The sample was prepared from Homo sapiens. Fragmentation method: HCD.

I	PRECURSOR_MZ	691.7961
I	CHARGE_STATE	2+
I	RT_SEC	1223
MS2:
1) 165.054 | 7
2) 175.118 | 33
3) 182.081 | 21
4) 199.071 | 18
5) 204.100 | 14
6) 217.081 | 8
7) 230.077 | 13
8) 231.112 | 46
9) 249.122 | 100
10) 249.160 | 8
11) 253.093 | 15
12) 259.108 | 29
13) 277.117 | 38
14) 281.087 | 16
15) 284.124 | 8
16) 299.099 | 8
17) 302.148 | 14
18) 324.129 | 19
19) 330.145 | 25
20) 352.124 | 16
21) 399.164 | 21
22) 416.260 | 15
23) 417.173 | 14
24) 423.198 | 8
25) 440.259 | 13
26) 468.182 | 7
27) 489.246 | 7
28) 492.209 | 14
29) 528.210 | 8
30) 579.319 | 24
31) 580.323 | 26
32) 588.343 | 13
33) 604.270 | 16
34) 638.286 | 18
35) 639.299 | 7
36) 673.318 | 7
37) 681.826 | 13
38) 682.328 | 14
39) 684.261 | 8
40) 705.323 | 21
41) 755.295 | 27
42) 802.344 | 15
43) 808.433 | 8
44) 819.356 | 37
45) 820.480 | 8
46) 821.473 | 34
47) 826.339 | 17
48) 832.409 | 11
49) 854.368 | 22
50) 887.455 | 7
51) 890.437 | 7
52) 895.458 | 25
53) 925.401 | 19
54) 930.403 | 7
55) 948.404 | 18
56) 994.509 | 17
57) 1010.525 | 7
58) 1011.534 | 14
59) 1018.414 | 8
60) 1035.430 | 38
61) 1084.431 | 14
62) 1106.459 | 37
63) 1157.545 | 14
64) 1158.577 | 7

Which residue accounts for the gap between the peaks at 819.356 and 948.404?
For a gap of 129.048, the match is glutamate (E), with residue mass 129.043.

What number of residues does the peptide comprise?
It has 12 residues.

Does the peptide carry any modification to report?
Yes, modified as follows: deamidation on N8.

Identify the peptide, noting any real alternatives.
EFASENTN(deam)HAVY
Probability: 0.98

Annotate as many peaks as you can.
182.081 y1, 249.122 a2, 259.108 b2-H2O, 277.117 b2, 324.129 N(deam)HA internal, 330.145 b3-H2O, 417.173 b4-H2O, 423.198 N(deam)HAV internal, 468.182 NTN(deam)H internal, 489.246 y4, 604.270 y5, 705.323 y6, 802.344 y7-NH3, 819.356 y7, 930.403 y8-H2O, 948.404 y8, 1018.414 y9-NH3, 1035.430 y9, 1084.431 b10-H2O, 1106.459 y10

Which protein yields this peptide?
Ubiquitin carboxyl-terminal hydrolase 2 (USP2, O75604), residues 530 to 541.

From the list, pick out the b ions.
b2.